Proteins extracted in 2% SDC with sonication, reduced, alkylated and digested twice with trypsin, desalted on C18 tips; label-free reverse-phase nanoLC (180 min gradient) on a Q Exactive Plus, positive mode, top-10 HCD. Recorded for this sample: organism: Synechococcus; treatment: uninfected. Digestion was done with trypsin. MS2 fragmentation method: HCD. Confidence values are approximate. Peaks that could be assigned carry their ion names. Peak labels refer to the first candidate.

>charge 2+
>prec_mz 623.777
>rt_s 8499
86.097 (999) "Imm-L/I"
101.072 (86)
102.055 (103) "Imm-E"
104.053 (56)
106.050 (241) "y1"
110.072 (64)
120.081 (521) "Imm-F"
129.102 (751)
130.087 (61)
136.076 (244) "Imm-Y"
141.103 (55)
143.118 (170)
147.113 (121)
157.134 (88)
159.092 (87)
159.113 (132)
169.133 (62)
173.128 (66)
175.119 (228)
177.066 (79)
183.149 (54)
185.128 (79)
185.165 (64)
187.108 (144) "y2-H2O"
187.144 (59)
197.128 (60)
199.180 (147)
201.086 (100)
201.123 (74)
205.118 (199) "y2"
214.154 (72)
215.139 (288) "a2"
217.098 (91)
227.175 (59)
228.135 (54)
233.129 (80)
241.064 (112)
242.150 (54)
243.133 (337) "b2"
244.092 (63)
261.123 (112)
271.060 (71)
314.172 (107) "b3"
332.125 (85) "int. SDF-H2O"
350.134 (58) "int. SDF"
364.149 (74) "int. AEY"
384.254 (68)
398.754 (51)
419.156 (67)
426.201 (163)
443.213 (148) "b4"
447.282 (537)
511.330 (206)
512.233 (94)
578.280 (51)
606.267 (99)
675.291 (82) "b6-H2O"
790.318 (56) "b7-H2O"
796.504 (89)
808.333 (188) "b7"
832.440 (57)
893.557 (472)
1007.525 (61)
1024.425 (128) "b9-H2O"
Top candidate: LEAEYSDFSVS
Probability correct: 0.99
Calculated mass: 1245.5401 Da | Bonds covered: 6 of 10 | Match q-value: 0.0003 | Stretches of unproven order: L1-E2, Y5-D7, F8-S9